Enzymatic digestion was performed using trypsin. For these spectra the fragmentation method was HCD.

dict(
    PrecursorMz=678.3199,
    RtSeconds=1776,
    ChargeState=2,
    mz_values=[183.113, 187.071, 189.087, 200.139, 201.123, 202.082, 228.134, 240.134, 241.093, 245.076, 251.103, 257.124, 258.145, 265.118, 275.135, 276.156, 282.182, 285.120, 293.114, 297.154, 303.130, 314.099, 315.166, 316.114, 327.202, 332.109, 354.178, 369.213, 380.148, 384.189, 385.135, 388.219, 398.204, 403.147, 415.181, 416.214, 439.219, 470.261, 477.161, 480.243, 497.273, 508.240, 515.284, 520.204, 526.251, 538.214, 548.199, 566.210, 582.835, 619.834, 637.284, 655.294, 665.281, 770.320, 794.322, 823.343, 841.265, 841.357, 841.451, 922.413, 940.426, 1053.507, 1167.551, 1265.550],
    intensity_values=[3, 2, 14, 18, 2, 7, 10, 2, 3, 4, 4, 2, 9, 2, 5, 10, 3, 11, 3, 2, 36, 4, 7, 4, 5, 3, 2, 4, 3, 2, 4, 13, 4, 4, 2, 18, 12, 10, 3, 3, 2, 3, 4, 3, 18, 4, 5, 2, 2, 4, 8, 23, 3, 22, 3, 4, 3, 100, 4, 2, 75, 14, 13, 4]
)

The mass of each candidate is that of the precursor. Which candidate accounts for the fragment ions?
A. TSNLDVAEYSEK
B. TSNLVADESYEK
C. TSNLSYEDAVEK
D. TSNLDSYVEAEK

B = TSNLVADESYEK. Matched b and y ions per candidate: 9 for A, 13 for B, 7 for C and 7 for D.

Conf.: confident, 99%
Fragment ions:
* 841.36 = y7
* 940.43 = y8
* 303.13 = b3
* 655.29 = y5
* 770.32 = y6
* 526.25 = y4
* 200.14 = int. NL-CO
* 416.21 = b4
* 1053.51 = y9
* 189.09 = b2
* 388.22 = a4
* 1167.55 = y10
* 439.22 = y3
* 285.12 = b3-H2O
* 276.16 = y2
* 228.13 = int. NL
* 258.15 = y2-H2O
* 637.28 = y5-H2O
* 315.17 = int. SNL
* 202.08 = int. SN
* 327.20 = int. NLV
* 275.14 = a3
* 398.20 = b4-H2O
* 515.28 = b5
* 403.15 = int. ADES
* 316.11 = int. ADE
* 245.08 = int. DE
* 823.34 = y7-H2O
* 314.10 = int. DES-H2O
* 251.10 = int. SY
* 332.11 = int. DES
* 380.15 = int. ESY
* 508.24 = y4-H2O
* 293.11 = int. YE
* 415.18 = int. VADE
* 497.27 = b5-H2O
* 265.12 = int. YE-CO
* 922.41 = y8-H2O
* 187.07 = int. AD
* 297.15 = int. SNL-H2O